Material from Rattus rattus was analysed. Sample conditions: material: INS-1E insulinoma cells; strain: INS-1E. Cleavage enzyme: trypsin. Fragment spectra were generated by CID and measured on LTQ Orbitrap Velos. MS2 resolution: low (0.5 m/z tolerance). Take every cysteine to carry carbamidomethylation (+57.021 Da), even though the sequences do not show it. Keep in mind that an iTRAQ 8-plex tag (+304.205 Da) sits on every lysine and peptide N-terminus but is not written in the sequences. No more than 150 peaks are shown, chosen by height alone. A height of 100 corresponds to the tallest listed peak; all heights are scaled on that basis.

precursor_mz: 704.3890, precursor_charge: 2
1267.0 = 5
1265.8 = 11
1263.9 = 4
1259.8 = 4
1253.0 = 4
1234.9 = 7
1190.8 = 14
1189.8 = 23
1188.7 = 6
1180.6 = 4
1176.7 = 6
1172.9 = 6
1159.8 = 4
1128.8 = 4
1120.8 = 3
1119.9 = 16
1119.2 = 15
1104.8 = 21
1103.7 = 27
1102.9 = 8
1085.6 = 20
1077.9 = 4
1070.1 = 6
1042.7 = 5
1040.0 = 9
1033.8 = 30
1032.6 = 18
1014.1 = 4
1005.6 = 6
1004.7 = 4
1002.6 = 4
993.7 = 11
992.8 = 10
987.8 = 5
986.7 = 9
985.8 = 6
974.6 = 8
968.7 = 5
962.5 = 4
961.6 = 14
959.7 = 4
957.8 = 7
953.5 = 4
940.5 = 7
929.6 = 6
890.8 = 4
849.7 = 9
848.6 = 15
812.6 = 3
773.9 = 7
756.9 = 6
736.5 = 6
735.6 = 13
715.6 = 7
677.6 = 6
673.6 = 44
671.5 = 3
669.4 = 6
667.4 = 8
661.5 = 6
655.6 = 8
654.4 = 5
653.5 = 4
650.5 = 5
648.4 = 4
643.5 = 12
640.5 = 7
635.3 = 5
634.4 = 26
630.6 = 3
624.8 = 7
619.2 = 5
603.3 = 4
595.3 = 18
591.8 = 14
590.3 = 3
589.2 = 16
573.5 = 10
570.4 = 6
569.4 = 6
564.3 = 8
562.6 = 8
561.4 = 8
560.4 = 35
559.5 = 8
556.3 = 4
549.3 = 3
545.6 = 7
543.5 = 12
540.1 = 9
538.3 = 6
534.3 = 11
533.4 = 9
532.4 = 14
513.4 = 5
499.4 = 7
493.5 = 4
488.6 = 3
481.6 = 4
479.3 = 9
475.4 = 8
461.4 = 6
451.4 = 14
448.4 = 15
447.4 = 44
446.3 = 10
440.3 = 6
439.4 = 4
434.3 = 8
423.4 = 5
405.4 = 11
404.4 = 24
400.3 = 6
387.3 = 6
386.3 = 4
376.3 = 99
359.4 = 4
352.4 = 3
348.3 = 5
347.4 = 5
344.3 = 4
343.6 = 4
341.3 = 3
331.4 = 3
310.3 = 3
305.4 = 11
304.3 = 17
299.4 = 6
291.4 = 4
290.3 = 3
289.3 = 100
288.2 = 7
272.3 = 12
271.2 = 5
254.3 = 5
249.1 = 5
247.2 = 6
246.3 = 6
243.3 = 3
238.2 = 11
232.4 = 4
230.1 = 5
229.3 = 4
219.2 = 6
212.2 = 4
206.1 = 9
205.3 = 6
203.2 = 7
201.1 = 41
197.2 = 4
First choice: AALITTEN[+0.9840]GGR (confident)
PTMs: deamidation on N8
Chemical formula: C52[13C]7H102N17[15N]O21
Calculated monoisotopic mass: 1406.7672 Da
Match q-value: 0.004
Source protein: Nesprin-2 (Syne2, A0A8I5ZNW6)
Observed mass: 1406.763 Da
Peak assignments: 232.4 y2+ | 272.3 y3-NH3+ | 289.3 y3+ | 376.3 b1+ | 386.3 y4-H2O+ | 404.4 y4+ | 447.4 b2+ | 448.4 b2+ iso1 | 532.4 a3+ | 560.4 b3+ | 561.4 b3+ iso1 | 634.4 y6+ | 635.3 y6+ iso1 | 655.6 b4-H2O+ | 673.6 b4+ | 735.6 y7+ | 736.5 y7+ iso1 | 848.6 y8+ | 849.7 y8+ iso1 | 961.6 y9+ | 962.5 y9+ iso1 | 986.7 b7-H2O+ | 987.8 b7-H2O+ iso1 | 1004.7 b7+ | 1032.6 y10+ | 1119.9 b8+ | 1120.8 b8+ iso1 | 1159.8 b9-NH3+ | 1176.7 b9+